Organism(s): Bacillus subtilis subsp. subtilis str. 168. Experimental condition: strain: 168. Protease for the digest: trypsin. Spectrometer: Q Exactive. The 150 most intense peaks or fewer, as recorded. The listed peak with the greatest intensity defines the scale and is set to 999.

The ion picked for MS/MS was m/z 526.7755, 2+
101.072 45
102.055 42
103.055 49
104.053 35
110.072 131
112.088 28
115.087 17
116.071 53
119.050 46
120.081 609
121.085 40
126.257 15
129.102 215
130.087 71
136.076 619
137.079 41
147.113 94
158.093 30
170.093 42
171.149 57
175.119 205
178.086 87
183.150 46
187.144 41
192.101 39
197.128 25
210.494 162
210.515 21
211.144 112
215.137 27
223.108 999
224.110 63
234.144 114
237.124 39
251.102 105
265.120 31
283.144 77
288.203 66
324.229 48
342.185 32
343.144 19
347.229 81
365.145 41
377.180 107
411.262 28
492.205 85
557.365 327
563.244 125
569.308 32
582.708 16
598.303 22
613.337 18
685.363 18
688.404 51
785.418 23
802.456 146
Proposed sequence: SYNMPLLSK
How sure: 99%
Competing matches: none found
Calculated monoisotopic mass: 1051.5372 Da
Mass error: -0.7 ppm
Bonds covered: 6 of 8
Source protein: Glutamine--fructose-6-phosphate aminotransferase [isomerizing] (glmS, P0CI73)
Protein's organism: Bacillus subtilis
Measured neutral mass: 1051.536 Da
Residues whose order the peaks leave open: S1-Y2, P5-L6
Peak labels:
| m/z | ion |
|---|---|
| 147.113 | y1 |
| 234.144 | y2 |
| 347.229 | y3 |
| 557.365 | y5 |
| 688.404 | y6 |
| 802.456 | y7 |
| 251.102 | b2 |
| 365.145 | b3 |
| 129.102 | y1-H2O |
| 130.087 | y1-NH3 |
| 785.418 | y7-NH3 |
| 223.108 | a2 |
| 183.150 | int(PL-CO) |
| 211.144 | int(PL) |
| 324.229 | int(PLL) |
| 342.185 | int(MPL) |
| 343.144 | int(NMP) |
| 411.262 | int(PLLS) |
| 104.053 | immonium M |
| 136.076 | immonium Y |
| 137.079 | immonium Y iso1 |
| 224.110 | a2 iso1 |